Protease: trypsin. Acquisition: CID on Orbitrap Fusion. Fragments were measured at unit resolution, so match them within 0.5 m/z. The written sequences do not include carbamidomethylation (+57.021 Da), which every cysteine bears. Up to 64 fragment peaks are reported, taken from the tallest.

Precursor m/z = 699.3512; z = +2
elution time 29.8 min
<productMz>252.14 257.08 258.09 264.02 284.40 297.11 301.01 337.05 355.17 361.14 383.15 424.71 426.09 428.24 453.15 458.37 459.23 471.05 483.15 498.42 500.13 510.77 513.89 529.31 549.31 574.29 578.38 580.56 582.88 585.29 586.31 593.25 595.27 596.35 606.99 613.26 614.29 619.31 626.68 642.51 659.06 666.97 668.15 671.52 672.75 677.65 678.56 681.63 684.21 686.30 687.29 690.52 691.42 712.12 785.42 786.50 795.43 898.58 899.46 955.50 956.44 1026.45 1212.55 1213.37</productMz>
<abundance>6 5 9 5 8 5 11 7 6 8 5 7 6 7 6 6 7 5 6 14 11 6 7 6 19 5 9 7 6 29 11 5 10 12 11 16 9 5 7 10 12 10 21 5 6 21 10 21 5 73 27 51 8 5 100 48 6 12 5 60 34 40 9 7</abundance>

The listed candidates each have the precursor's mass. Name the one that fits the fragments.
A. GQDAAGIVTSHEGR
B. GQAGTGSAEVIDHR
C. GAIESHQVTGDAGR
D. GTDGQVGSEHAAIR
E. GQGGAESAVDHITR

Candidate A, GQDAAGIVTSHEGR. A count of matched b and y ions gives 16 for A, 3 for B, 5 for C, 1 for D and 7 for E.

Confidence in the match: very high
Peak assignments:
y3: 361.14
y4: 498.42
y5: 585.29
y6: 686.30
y7: 785.42
y8: 898.58
y9: 955.50
y10: 1026.45
y10++: 513.89
y11++: 549.31
y12: 1212.55
y12++: 606.99
b3: 301.01
b6: 500.13
b7: 613.26
y6-H2O: 668.15
b4-NH3: 355.17
b5-NH3: 426.09
b6-NH3: 483.15
b7-H2O: 595.27
b7-NH3: 596.35
b9-H2O: 795.43
parent-H2O++: 690.52
y5 iso1: 586.31
y6 iso1: 687.29
y7 iso1: 786.50
y8 iso1: 899.46
y9 iso1: 956.44
y12 iso1: 1213.37